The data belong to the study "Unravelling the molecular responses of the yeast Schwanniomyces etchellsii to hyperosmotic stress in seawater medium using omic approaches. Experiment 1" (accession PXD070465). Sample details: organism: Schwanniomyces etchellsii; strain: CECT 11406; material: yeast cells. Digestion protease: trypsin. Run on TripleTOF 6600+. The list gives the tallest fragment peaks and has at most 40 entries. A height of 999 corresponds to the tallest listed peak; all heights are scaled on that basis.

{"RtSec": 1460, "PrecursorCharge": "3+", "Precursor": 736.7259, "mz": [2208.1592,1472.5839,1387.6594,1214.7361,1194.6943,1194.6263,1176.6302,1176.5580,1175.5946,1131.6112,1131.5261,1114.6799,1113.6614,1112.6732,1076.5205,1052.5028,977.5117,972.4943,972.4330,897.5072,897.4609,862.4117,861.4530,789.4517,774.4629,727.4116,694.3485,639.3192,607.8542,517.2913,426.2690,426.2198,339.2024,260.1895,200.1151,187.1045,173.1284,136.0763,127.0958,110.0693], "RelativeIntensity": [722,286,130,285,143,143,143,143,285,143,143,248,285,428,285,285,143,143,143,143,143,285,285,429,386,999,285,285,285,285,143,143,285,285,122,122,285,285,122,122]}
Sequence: YREVLKPFVVDSVNFMHK, probability 60% or another sequence or form, probability 40%
Fragment matches:
- 862.4117: y7
- 1076.5205: y9
- 1175.5946: y10
- 789.4517: b6
- 517.2913: b8++
- 897.4609: b15++
- 607.8542: b10-NH3++
- 2208.1592: precursor
- 110.0693: immonium H
- 136.0763: immonium Y